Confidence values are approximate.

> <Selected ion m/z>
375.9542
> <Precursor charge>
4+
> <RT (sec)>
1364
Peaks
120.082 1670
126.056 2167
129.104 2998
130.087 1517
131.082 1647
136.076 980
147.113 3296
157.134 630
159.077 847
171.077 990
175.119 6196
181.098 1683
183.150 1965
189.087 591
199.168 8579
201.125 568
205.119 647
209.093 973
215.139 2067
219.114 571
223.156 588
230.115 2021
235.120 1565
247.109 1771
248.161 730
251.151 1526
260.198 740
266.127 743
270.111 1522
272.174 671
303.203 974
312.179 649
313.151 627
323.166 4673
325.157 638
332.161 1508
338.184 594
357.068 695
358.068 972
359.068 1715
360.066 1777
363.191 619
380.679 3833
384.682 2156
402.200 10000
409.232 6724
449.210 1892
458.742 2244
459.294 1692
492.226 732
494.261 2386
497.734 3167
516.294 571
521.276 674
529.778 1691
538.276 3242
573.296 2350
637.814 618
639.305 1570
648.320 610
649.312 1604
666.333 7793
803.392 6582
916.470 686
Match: LIESAAIHQEPHR (confidence 99%)
Modifications: none
Theoretical neutral mass: 1499.7845 Da
Error: +2.1 ppm
Protein: Arginine--tRNA ligase (argS, Q57DN0)
Protein positions: 507-519
Measured neutral mass: 1499.788 Da
Stretches of unproven order: none
Identified fragments:
y1: 175.12
y2: 312.18
y3: 409.23
y3++: 205.12
y4: 538.28
y5: 666.33
y6: 803.39
y6++: 402.20
y7: 916.47
y7++: 458.74
y8++: 494.26
y9++: 529.78
y10++: 573.30
y11++: 637.81
y5-H2O: 648.32
y5-NH3: 649.31
y5-NH3++: 325.16
int SA-CO: 131.08
int SA: 159.08
int IH-CO: 223.16
int SAA: 230.12
int PH: 235.12
int IH: 251.15
int HQ: 266.13

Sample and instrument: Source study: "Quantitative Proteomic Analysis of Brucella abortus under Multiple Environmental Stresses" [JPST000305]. This one is from Brucella abortus. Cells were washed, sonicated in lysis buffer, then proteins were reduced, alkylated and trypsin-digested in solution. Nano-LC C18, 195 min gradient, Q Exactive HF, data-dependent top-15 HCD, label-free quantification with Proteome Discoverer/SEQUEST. Sample details: strain: 104-M; material: cells. Digest: trypsin.